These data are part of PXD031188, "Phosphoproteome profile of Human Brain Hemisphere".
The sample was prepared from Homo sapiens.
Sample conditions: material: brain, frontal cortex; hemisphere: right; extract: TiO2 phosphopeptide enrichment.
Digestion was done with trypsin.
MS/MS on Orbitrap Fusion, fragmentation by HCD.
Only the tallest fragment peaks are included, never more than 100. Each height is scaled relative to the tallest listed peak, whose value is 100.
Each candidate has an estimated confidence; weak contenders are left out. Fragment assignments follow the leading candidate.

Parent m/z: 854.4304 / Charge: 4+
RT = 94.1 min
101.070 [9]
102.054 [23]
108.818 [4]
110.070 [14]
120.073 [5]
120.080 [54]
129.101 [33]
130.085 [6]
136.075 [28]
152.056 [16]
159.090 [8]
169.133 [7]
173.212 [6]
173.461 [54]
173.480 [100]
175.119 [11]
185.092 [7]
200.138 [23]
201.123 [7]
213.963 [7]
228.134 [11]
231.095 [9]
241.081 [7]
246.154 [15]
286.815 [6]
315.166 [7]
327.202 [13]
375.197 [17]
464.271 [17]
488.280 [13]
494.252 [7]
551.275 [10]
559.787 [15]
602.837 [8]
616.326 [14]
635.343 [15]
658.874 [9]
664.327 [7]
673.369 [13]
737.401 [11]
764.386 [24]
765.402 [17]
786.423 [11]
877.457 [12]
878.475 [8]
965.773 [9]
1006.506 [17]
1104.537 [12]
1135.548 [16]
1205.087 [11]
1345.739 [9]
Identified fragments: {"101.07": "Imm-Q", "102.05": "Imm-E", "110.07": "Imm-H", "120.08": "Imm-F", "175.12": "y(1)", "246.15": "y(2)", "315.17": "int. SNL", "375.20": "y(3)", "464.27": "b(4)", "488.28": "y(4)", "494.25": "b(9)-17^2+", "551.28": "b(10)-17^2+", "559.79": "b(10)^2+", "616.33": "b(11)^2+", "635.34": "y(5)", "764.39": "y(6)", "786.42": "b(14)^2+", "877.46": "y(7)", "878.48": "b(16)-18^2+", "1006.51": "y(8)", "1135.55": "y(9)", "1205.09": "b(21)^2+"}
Possible sequences:
1) GRLHPDLQSNLLQVDSEFTEEEIEFLEAR - 90%
Modified residues: none
Formula: C149H232N40O52
Precursor error: +5.4 ppm
Share of listed intensity explained: 43%
Cleavages seen: 13 of 28
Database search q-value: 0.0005
From protein: Glutathione hydrolase 7 (GGT7, Q9UJ14)
Residues: 594-622
Residues the ladder does not order: G1-H4, P5-N10, L12-V14, D15-E20